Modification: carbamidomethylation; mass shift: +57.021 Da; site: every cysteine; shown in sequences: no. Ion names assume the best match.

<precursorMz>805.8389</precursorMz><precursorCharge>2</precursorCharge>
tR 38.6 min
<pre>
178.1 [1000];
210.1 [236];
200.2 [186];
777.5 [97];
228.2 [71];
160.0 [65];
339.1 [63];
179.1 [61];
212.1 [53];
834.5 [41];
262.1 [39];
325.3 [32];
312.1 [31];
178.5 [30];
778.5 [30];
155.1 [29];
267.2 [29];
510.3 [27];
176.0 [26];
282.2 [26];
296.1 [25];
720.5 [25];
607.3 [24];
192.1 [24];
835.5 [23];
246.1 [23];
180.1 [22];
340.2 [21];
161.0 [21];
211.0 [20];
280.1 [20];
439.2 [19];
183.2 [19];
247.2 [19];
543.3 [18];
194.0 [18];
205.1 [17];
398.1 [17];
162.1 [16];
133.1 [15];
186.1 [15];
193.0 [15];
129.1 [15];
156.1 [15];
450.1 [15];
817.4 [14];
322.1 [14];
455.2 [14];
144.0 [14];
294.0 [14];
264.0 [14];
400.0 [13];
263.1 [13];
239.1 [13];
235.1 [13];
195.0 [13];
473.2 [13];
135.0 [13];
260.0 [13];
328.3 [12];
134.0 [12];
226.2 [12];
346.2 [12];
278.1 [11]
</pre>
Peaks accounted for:
179.1  y1 +C
339.1  y2 +C
777.5  y7
267.2  b2 +HE
510.3  b4 +EN
607.3  b5 +P
720.5  b6 +I
834.5  b7 +N
778.5  y7 M+1
835.5  b7 M+1
Leading candidate: HEENPINPGVGQCC (85%); another sequence or form (15%)
Modified residues: only the fixed ones | Theoretical neutral mass: 1609.6613 Da | Precursor mass error: +1.2 ppm | Explained intensity: 15%

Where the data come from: The proteins had been digested by trypsin. Note that fragmentation was by HCD. Fragments were measured at unit resolution, so match them within 0.5 m/z.